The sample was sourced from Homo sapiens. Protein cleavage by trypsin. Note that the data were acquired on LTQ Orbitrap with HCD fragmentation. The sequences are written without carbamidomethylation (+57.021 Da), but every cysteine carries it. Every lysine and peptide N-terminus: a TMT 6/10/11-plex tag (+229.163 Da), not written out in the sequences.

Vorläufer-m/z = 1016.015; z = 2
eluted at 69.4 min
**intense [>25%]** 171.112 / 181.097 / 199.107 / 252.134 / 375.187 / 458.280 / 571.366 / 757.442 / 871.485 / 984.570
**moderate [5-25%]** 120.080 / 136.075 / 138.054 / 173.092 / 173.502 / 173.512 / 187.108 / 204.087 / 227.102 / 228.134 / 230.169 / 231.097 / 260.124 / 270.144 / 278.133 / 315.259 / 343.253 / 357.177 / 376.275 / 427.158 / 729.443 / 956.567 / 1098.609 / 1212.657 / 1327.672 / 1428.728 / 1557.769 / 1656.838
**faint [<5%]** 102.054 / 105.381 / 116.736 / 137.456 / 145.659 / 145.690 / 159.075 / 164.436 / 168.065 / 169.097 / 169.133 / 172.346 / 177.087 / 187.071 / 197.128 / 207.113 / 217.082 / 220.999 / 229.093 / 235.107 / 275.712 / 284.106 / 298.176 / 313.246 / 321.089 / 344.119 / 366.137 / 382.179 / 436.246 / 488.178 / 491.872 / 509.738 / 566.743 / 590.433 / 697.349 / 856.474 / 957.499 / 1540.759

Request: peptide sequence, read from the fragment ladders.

The 2+ precursor at m/z 1016.015 corresponds to a neutral mass of 2030.015 Da.

y ladder from the C-terminus, baseline water + proton = 19.018:
y2 177.087: +158.069 = a gap that fits A + S, or G + T (order open)
y3 278.133: +101.046 = T
y4 375.187: +97.054 = P
Last y ion to MH+: 1655.84 = an unassigned stretch

b series, read from the N-terminus, starting from a proton (1.007):
b1 343.253: +342.246 = L/I with the terminal +229.16
b2 458.280: +115.027 = D
b3 571.366: +113.086 = L/I
b4 757.442: +186.076 = W
b5 871.485: +114.043 = N
b6 984.570: +113.085 = L/I
b7 1098.609: +114.039 = N
b8 1212.657: +114.048 = N
b9 1327.672: +115.015 = D
b10 1428.728: +101.056 = T
b11 1557.769: +129.041 = E
b12 1656.838: +99.069 = V

These steps get as far as LDLWNLNNDTEVPT[gap 158.069], leaving the gaps open. L is written for L/I.

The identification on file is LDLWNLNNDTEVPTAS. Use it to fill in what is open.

158.069 Da is AS, whose residues add up to 158.069.
Whole peptide: calculated 2030.016 Da, measured 2030.015.

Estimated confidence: secure, 99%
Peak labels: 102.054 (E immonium) | 159.075 (y2-H2O) | 169.133 (internal VP-CO) | 171.112 (internal PT-CO) | 173.092 (internal TA) | 177.087 (y2) | 181.097 (internal PT-H2O) | 197.128 (internal VP) | 199.107 (internal PT) | 217.082 (internal DT) | 228.134 (internal NL) | 229.093 (internal NN) | 230.169 (whole tag) | 231.097 (internal TE) | 252.134 (internal PTA-H2O) | 260.124 (y3-H2O) | 270.144 (internal PTA) | 278.133 (y3) | 298.176 (internal VPT) | 315.259 (a1) | 343.253 (b1) | 344.119 (internal NND) | 357.177 (y4-H2O) | 375.187 (y4) | 458.280 (b2) | 571.366 (b3) | 729.443 (a4) | 757.442 (b4) | 871.485 (b5) | 984.570 (b6) | 1098.609 (b7) | 1212.657 (b8) | 1327.672 (b9) | 1428.728 (b10) | 1557.769 (b11) | 1656.838 (b12)